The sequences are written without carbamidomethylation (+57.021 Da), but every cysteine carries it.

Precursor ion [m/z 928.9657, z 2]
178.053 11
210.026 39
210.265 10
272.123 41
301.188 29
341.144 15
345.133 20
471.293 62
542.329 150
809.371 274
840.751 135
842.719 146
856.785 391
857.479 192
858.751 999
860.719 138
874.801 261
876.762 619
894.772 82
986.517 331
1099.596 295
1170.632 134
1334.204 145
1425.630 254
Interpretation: VGDATENALESEVAGLGPK (90%)
Molecular formula: C78H129N21O31
Theoretical neutral mass: 1855.9163 Da
Error: +0.3 ppm
Matched intensity: 31%
Protein match: SAM domain-containing protein (CHLRE_10g419950v5, A0A2K3D937)
Protein positions: 335-353
Protein's organism: Chlamydomonas reinhardtii
Observed mass: 1855.917 Da
Order taken from the database: V1-D3, A4-N7, S11-V13, G15-L16, G17-K19
Explained peaks: 986.517: y10, 1099.596: y11, 1425.630: b15-H2O, 857.479: y9, 542.329: y6, 1170.632: y12, 471.293: y5, 272.123: b3, 301.188: y3

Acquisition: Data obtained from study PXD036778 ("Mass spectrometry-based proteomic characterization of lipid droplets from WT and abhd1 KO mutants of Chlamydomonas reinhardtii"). Taxon: Chlamydomonas reinhardtii. Conditions of this sample: material: isolated lipid droplets; treatment: nitrogen starvation; genotype: abhd1-1 knockout. Proteins were cut into peptides with trypsin. Instrument | Q Exactive HF.